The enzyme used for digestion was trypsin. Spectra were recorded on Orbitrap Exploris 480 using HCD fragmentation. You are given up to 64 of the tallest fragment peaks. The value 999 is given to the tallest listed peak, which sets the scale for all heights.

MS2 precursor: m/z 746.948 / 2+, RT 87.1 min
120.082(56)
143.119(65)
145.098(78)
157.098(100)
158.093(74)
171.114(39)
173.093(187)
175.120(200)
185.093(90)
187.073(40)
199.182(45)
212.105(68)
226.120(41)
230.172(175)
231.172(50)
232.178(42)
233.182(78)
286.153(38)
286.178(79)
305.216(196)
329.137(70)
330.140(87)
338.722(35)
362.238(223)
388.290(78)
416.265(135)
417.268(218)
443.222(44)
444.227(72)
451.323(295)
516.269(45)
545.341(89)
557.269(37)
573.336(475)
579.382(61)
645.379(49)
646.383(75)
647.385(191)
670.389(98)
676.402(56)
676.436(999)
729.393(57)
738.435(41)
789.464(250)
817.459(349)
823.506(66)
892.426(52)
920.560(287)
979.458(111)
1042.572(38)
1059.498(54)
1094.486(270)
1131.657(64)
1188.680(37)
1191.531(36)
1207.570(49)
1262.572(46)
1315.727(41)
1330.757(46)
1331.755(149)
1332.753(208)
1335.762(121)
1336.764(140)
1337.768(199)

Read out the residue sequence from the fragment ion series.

For precursor m/z 746.948 and charge 2+: neutral mass 1491.881 Da.

y series, C-terminal residue first, counted from water plus a proton (19.018):
y1 451.323: +432.305 = K(+304.21)
y2 579.382: +128.059 = Q
y3 676.436: +97.054 = P
y4 823.506: +147.070 = F
y5 920.560: +97.054 = P
y7 1131.657: +211.097 = perhaps N + P (order unknown)
Delta mass, final y ion to intact peptide (MH+): 361.23 = G with the terminal +304.21

The b series is read from the N-terminus and starts from a proton (1.007):
b1 362.238: +361.231 = G with the terminal +304.21
b3 573.336: +211.098 = perhaps N + P (order unknown)
b4 670.389: +97.053 = P
b5 817.459: +147.070 = F
b7 1042.572: +225.113 = perhaps P + Q (order unknown)
Last b ion to whole peptide (MH+, less water): 432.31 = K(+304.21)

Together the steps give [TMTpro]-G{211.098}PFPQK[TMTpro], with each open stretch written as its mass.

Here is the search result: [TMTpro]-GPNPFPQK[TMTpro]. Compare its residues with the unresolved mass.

PN weighs 211.096, for the gap of 211.098.
The peptide's calculated mass is 1491.869 Da.

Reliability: 99%
Fragment matches:
| m/z | ion |
|---|---|
| 120.082 | immonium F |
| 305.216 | whole tag |
| 362.238 | b1 |
| 451.323 | y1 |
| 545.341 | a3 |
| 573.336 | b3 |
| 579.382 | y2 |
| 670.389 | b4 |
| 676.436 | y3 |
| 738.435 | precursor-NH3^2 |
| 789.464 | a5 |
| 817.459 | b5 |
| 823.506 | y4 |
| 920.560 | y5 |
| 1042.572 | b7 |
| 1131.657 | y7 |